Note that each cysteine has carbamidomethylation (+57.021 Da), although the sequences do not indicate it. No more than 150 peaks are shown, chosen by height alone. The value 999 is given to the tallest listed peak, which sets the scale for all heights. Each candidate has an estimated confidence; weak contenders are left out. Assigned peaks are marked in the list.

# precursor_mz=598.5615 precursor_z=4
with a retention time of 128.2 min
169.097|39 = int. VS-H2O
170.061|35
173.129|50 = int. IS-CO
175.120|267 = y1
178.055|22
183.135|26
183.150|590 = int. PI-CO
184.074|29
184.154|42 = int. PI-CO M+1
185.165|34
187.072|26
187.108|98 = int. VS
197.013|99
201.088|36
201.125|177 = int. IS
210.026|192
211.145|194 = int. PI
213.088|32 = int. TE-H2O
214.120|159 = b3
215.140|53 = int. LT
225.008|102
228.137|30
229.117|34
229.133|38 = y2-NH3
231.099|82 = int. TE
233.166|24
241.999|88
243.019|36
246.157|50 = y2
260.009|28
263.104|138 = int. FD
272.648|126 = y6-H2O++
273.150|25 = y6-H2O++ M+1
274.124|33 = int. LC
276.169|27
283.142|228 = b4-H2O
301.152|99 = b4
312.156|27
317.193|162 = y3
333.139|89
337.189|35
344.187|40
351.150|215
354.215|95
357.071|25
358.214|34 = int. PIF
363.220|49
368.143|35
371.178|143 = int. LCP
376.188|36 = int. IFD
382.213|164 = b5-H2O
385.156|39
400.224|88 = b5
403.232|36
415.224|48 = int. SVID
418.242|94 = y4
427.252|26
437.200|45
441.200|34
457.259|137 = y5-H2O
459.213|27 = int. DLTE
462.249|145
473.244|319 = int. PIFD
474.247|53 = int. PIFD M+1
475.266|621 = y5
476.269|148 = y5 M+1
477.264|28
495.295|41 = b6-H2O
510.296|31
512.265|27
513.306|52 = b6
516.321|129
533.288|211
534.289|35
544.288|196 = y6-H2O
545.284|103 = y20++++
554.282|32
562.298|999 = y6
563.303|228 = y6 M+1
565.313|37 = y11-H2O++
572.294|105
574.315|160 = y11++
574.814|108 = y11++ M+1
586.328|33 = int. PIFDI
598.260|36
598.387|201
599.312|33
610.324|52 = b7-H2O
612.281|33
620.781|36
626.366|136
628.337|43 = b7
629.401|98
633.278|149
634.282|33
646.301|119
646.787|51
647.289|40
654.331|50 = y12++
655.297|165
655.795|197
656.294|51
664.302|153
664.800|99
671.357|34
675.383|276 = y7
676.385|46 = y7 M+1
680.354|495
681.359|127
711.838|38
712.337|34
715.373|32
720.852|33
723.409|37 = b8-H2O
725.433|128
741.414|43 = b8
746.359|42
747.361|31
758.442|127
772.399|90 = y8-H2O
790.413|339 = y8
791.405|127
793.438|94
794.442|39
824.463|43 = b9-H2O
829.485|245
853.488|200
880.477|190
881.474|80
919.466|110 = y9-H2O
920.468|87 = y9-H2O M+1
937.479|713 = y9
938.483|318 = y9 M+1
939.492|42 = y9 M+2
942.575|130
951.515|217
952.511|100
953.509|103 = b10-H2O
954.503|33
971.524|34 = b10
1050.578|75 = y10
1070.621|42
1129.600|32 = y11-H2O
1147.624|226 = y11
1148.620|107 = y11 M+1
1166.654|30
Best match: GGVSVIDLTELCPIFDISGTAAR
Assignment confidence: near certain, 99%
PTMs: only the fixed ones; Calculated monoisotopic mass: 2390.2152 Da; Backbone bonds with an ion: 19 of 22; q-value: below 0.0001; Residues the ladder does not order: G1-V3, T9-E10
Probably mixed in: KGAALNAVQIAELLVER/3 at m/z 599.02, with 403.232 [y3] | 516.321 [y4] | 626.366 [b7] | 629.401 [y5] | 725.433 [b8] | 758.442 [y6] | 829.485 [y7] | 942.575 [y8] | 1070.621 [y9] | 1166.654 [b12]

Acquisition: Enzyme used for proteolysis: trypsin. The instrument used was Q Exactive.